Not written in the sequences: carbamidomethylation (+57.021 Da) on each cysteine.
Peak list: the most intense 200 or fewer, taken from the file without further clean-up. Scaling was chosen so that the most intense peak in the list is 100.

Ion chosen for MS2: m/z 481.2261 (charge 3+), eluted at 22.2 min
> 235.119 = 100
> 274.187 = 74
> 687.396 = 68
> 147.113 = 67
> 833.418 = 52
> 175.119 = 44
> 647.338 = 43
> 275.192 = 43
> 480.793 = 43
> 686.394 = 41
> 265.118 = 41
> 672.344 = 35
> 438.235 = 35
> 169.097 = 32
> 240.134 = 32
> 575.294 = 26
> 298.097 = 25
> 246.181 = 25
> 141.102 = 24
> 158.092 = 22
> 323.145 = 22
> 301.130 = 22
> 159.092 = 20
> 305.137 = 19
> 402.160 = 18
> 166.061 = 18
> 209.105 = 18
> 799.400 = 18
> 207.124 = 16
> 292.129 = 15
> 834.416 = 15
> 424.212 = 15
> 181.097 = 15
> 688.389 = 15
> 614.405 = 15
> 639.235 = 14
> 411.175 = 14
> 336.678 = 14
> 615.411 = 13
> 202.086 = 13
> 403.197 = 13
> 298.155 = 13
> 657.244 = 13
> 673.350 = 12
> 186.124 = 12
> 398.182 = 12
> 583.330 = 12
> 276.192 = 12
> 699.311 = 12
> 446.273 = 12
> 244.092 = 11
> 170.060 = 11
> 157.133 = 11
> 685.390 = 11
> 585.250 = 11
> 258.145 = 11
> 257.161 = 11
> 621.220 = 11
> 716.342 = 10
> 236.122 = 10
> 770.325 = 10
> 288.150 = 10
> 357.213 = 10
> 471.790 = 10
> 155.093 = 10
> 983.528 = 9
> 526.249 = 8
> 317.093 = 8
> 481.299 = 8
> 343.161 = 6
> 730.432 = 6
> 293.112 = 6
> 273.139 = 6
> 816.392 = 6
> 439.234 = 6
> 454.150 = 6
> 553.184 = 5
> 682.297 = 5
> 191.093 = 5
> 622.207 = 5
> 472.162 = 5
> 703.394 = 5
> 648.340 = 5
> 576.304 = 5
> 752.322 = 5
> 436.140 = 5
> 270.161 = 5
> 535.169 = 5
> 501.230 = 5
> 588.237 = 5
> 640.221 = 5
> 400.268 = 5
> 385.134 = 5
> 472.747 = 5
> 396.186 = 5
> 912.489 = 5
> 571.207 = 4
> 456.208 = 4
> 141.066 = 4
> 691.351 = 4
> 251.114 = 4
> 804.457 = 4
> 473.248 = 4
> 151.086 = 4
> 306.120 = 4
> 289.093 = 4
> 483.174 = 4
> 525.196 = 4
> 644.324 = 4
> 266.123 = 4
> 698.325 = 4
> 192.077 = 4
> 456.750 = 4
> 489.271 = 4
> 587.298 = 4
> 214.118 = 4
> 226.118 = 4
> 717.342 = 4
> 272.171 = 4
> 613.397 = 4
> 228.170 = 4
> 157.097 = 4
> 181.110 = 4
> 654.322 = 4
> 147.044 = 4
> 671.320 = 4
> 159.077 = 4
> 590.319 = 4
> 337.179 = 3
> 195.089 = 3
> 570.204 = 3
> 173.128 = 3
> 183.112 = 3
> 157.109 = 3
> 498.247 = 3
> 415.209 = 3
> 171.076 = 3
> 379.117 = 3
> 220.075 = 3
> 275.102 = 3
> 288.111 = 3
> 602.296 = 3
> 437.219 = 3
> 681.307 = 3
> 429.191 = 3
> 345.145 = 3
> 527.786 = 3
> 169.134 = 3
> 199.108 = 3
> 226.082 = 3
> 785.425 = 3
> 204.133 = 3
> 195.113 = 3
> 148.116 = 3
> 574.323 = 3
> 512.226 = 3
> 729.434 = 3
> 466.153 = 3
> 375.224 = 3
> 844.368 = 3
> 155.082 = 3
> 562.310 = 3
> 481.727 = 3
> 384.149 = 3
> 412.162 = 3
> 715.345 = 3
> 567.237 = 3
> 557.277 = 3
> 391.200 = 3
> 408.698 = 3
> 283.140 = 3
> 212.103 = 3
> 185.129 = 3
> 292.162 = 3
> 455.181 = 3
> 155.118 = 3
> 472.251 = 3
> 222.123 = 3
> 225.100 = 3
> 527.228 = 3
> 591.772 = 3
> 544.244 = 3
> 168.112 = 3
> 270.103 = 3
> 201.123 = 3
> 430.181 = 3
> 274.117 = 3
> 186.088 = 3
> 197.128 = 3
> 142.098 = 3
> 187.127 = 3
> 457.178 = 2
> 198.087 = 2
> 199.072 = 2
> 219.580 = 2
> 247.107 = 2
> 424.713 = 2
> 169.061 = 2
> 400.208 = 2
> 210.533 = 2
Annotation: 147.113 (y1) | 148.116 (y1 M+1) | 158.092 (a2) | 169.061 (b2-NH3) | 186.088 (b2) | 257.161 (y2-H2O) | 258.145 (y2-NH3) | 288.150 (y4++) | 305.137 (b3-H2O) | 306.120 (b3-NH3) | 323.145 (b3) | 336.678 (y5++) | 337.179 (y5++ M+1) | 398.182 (internal-PHY) | 429.191 (internal-HYQ) | 438.235 (y3) | 455.181 (a4) | 466.153 (b4-NH3) | 472.162 (internal-HCSS) | 483.174 (b4) | 553.184 (b5-NH3) | 570.204 (b5) | 575.294 (y4) | 639.235 (b6-H2O) | 640.221 (b6-NH3) | 657.244 (b6) | 672.344 (y5) | 673.350 (y5 M+1) | 752.322 (b7-H2O) | 770.325 (b7) | 785.425 (y6)
Suggested sequence: NAHCSSLPHYQK
Confidence: 99%
Theoretical neutral mass: 1440.6568 Da
Precursor mass error: -0.3 ppm
Explained intensity: 20%
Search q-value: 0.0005
Neutral mass: 1440.656 Da
Residues the ladder does not order: N1-A2, Y10-Q11
Likely interfering peptide: YEPAAISEHGNKK (3+, m/z 481.91): 293.112 (b2) | 446.273 (y4) | 583.330 (y5) | 912.489 (y8) | 983.528 (y9)

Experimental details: The sample under study is from Equus caballus. The study examines systemic proteome changes in early equine pregnancy by comparing blood plasma from pregnant and non-pregnant Thoroughbred mares at day 14 after ovulation. Plasma results were aligned with proteomes of uterine fluid (histotroph) and conceptus yolk sac fluid from 14-day pregnant mares. Protease used: trypsin. Fragmentation mode: HCD.